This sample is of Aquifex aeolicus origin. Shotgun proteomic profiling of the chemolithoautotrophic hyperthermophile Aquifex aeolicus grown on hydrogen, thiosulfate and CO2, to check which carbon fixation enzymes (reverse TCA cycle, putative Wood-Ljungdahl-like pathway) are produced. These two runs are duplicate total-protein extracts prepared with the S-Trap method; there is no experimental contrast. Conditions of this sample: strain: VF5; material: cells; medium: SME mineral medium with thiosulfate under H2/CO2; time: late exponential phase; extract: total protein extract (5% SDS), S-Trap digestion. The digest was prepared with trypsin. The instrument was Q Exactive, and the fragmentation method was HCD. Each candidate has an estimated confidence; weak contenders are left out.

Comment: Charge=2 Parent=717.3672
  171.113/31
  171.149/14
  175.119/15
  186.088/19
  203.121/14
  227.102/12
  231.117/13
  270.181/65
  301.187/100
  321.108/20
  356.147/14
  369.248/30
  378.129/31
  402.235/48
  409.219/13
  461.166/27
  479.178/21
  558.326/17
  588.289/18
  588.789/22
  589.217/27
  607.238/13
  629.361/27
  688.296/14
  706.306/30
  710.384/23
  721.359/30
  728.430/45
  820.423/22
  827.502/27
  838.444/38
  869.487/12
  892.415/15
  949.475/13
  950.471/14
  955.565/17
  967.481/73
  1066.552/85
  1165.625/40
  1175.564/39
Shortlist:
1) (fo)-EYGTQVVAGVTPGK (90%)
Modifications: formylation on the N-terminus
Chemical formula: C63H100N16O22
Calculated mass: 1432.7198 Da
Error: +0.0 ppm
Matched intensity: 46%
Backbone bonds with an ion: 9 of 13
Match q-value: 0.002
Species: Aquifex aeolicus
Order not shown by the fragments: E1-Y2, G9-V10, P12-K14
Peak assignments: y3 at 301.187, y4 at 402.235, y6 at 558.326, y7 at 629.361, y8 at 728.430, y9 at 827.502, y10 at 955.565, b2 at 321.108, b3 at 378.129, b4 at 479.178, b5 at 607.238, b6 at 706.306, b4-18 at 461.166, b6-18 at 688.296, internal VA at 171.113, internal VVA at 270.181